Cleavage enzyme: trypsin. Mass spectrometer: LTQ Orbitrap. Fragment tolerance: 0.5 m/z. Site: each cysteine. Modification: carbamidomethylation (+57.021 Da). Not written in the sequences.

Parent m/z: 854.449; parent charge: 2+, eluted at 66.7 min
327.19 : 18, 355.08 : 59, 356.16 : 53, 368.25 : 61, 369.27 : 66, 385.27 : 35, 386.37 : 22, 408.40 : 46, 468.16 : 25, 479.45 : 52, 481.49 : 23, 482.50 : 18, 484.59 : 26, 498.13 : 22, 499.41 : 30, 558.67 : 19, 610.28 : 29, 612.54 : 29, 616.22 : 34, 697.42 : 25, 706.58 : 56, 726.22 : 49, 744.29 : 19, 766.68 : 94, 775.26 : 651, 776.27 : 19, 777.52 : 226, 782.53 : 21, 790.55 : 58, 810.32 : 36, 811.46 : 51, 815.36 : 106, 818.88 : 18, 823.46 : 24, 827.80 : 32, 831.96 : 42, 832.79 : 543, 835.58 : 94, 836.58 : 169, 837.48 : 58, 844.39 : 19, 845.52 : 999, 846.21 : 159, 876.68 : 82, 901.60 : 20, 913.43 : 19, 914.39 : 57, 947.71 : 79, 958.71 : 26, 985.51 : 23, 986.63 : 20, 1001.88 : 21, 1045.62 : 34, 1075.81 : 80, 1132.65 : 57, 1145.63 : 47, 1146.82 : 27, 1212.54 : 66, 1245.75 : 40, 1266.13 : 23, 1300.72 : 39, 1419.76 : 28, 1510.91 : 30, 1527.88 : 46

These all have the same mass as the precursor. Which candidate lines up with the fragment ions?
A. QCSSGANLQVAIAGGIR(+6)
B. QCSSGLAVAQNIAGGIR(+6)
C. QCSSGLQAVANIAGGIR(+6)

C, which is QCSSGLQAVANIAGGIR(+6).

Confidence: 99%
Ion assignments:
| m/z | ion |
|---|---|
| 408.40 | y4 |
| 479.45 | y5 |
| 706.58 | y7 |
| 777.52 | y8 |
| 876.68 | y9 |
| 947.71 | y10 |
| 1075.81 | y11 |
| 790.55 | y16++ |
| 1300.72 | b13 |
| 1527.88 | b16 |
| 815.36 | b8-NH3 |
| 985.51 | b10-NH3 |
| 1510.91 | b16-NH3 |
| 845.52 | precursor-H2O++ |